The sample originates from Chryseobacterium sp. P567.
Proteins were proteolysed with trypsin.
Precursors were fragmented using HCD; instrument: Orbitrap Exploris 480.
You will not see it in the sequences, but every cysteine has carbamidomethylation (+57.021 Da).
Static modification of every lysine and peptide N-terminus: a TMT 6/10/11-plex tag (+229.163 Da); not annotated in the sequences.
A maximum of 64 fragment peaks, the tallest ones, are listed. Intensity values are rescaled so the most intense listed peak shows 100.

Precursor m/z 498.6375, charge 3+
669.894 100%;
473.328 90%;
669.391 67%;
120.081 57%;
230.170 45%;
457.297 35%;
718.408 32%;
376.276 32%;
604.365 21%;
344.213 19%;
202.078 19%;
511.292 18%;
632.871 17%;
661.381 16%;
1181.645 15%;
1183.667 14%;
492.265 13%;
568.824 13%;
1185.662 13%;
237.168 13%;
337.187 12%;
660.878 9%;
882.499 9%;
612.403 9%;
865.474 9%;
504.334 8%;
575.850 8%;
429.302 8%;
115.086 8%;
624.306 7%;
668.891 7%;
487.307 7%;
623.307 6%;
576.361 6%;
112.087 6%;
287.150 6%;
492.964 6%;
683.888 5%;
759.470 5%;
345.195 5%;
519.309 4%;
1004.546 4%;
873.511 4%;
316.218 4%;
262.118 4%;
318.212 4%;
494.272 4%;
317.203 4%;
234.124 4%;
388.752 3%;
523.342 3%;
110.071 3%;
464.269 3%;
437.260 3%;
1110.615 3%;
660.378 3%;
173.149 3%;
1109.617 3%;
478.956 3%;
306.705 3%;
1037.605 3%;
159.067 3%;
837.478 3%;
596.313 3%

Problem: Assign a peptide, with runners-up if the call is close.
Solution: {"NLFNFRPK": "99%"}

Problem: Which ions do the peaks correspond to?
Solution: 376.276 y1 +K; 473.328 y2 +P; 237.168 y2++; 388.752 y4++ +FR; 1037.605 y6 +FN; 519.309 y6++; 575.850 y7++ +L; 344.213 b1 +N; 457.297 b2 +L; 604.365 b3 +F; 718.408 b4 +N; 865.474 b5 +F; 511.292 b6++ +R; 612.403 y3-NH3; 306.705 y3-NH3++; 759.470 y4-NH3; 873.511 y5-NH3; 437.260 y5-NH3++; 1004.546 b6-NH3; 316.218 a1; 429.302 a2; 837.478 a5; 492.964 parent-NH3+++; 234.124 int(FN-CO); 262.118 int(FN); 112.087 imm(R-NH3); 120.081 imm(F); 230.170 tag ion

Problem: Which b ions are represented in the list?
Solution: b1, b2, b3, b4, b5 and b6.